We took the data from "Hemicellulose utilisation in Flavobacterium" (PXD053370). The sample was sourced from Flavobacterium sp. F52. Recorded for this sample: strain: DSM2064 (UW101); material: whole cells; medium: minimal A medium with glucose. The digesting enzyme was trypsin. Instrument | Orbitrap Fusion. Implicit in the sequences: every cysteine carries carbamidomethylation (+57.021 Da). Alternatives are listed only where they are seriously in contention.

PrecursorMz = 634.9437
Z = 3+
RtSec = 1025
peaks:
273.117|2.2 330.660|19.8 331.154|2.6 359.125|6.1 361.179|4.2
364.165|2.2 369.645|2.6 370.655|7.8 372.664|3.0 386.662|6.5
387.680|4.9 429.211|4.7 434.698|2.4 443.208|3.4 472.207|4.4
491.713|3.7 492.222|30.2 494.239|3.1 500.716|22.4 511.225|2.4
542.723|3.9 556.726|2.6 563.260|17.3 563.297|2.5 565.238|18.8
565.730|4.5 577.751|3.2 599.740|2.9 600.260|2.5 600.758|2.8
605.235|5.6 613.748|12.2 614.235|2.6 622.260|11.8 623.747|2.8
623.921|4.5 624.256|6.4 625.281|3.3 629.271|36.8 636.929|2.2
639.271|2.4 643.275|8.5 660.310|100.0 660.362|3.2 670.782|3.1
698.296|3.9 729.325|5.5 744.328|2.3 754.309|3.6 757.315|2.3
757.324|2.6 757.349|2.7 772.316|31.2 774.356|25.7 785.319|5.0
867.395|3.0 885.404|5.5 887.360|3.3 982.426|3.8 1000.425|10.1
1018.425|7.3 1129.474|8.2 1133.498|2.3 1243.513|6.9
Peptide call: ENRENEIDENPAMADR
How sure: 99%
Molecular formula: C74H119N25O32S
Calculated monoisotopic mass: 1901.8174 Da
Precursor mass error: -4.3 ppm
Backbone bonds with an ion: 9 of 15
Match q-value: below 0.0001
Explained peaks: y3 361.179, y4 492.222, y5 563.260, y6 660.310, y6(2+) 330.660, y7 774.356, y7(2+) 387.680, y9 1018.425, b5 643.275, b6 772.316, b6(2+) 386.662, b7 885.404, b7(2+) 443.208, b8 1000.425, b8(2+) 500.716, b9 1129.474, b9(2+) 565.238, b10 1243.513, b10(2+) 622.260, b11(2+) 670.782, y2-NH3 273.117, y7-NH3 757.324, b4-H2O 511.225, b6-H2O 754.309, b7-H2O 867.395, b7-NH3(2+) 434.698, b8-H2O 982.426, b8-H2O(2+) 491.713, b9-NH3(2+) 556.726, b10-NH3(2+) 613.748, a6 744.328, precursor-NH3(3+) 629.271